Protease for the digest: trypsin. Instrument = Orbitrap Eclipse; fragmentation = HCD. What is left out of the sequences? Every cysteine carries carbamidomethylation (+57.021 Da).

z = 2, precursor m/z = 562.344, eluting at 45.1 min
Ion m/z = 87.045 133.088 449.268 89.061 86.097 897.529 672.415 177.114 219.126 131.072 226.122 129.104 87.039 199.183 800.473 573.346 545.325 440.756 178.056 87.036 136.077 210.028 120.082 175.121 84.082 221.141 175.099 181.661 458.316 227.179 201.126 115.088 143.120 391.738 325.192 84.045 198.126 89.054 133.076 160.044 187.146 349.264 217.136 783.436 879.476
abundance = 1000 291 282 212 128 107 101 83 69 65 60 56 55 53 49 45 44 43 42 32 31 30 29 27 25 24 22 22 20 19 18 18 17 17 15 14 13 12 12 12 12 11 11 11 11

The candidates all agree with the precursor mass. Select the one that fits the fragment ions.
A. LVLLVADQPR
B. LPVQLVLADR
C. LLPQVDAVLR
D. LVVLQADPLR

Answer: C
b and y ions with a match: 1 for A, 2 for B, 8 for C and 1 for D.

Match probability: 0.99
Peaks accounted for: 175.121 y1, 458.316 y4, 573.346 y5, 672.415 y6, 800.473 y7, 897.529 y8, 449.268 y8 2+, 227.179 b2, 391.738 y7-H2O 2+, 440.756 y8-NH3 2+, 199.183 a2, 325.192 int PQV, 84.045 immonium Q-NH3, 86.097 immonium L/I